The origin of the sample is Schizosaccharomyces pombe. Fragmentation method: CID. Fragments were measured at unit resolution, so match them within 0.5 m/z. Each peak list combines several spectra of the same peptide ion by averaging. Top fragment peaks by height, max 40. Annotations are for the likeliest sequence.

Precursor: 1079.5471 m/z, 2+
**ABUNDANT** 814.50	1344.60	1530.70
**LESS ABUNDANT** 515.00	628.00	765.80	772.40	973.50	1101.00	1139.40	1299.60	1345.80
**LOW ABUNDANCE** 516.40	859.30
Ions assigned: [(772.40, "y7"), (859.30, "y8 +S"), (1344.60, "y12"), (1530.70, "y13 +W"), (765.80, "y13 2+"), (515.00, "b5"), (628.00, "b6 +I"), (814.50, "b7 +W"), (1299.60, "b11")]
Proposed sequence: Q(-17.03)AANFIWPFQLSSPLGGWR - 0.90
Molecular formula: C104H144N26O25
Calculated monoisotopic mass: 2157.0796 Da
Bonds covered: 5 of 18
Source protein: Large ribosomal subunit protein uL30C (rpl701, O60143)
Taxon: Schizosaccharomyces pombe
Order not shown by the fragments: Q1-F5, P8-L11, S13-R19